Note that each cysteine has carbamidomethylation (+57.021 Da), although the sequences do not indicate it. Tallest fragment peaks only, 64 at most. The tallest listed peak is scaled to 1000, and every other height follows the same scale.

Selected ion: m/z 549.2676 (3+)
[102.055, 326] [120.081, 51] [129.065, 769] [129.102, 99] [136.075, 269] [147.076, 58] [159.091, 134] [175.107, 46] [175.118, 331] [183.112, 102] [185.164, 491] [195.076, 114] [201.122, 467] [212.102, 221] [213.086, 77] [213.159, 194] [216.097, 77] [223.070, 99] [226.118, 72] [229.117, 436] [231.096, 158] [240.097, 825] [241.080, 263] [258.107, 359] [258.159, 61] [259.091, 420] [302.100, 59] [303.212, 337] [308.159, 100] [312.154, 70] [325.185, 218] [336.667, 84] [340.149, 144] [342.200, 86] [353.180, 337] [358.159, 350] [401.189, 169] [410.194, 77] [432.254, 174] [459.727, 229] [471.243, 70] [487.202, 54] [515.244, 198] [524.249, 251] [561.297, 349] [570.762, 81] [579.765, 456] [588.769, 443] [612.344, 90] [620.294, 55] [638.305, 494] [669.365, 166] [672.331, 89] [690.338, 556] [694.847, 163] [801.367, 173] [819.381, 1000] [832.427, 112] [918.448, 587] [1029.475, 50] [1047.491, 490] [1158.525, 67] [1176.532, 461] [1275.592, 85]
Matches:
* EQIVEEVEEEEKR (prob. 99%)
Mods: none
Formula: C68H112N18O29
Share of listed intensity explained: 79%
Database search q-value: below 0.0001
Ions assigned: 175.118 (y1) | 303.212 (y2) | 432.254 (y3) | 561.297 (y4) | 690.338 (y5) | 819.381 (y6) | 410.194 (y6^2) | 918.448 (y7) | 459.727 (y7^2) | 1047.491 (y8) | 524.249 (y8^2) | 1176.532 (y9) | 588.769 (y9^2) | 1275.592 (y10) | 638.305 (y10^2) | 694.847 (y11^2) | 258.107 (b2) | 672.331 (y5-H2O) | 336.667 (y5-H2O^2) | 801.367 (y6-H2O) | 401.189 (y6-H2O^2) | 1029.475 (y8-H2O) | 515.244 (y8-H2O^2) | 1158.525 (y9-H2O) | 579.765 (y9-H2O^2) | 240.097 (b2-H2O) | 241.080 (b2-NH3) | 353.180 (b3-H2O) | 102.055 (a1) | 185.164 (int(IV-CO)) | 201.122 (int(VE-CO)) | 213.159 (int(IV)) | 229.117 (int(VE)) | 231.096 (int(EE-CO)) | 259.091 (int(EE)) | 340.149 (int(VEE-H2O)) | 342.200 (int(IVE)) | 358.159 (int(VEE)) | 471.243 (int(IVEE)) | 487.202 (int(EEVE))

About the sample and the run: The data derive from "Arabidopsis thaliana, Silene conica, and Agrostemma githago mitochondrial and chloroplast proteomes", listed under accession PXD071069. The study asks how loss of mitochondrial tRNA and ribosomal protein genes has reshaped the mitochondrial translation machinery, by comparing proteomes of purified mitochondria, purified chloroplasts and total leaf tissue across flowering plants with different mitochondrial gene content. Two biological replicates were taken per species and sample type. This subset holds the Arabidopsis thaliana purified chloroplast replicates. Conditions of this sample: organism: Arabidopsis thaliana; strain: Col-0; material: purified chloroplasts from rosette leaves; time: about 9 weeks after sowing; medium: potting mix, short day (10 h light); extract: PreOmics iST lysis, S-trap tryptic digest. The sample was digested using trypsin. Acquired on Q Exactive HF with HCD.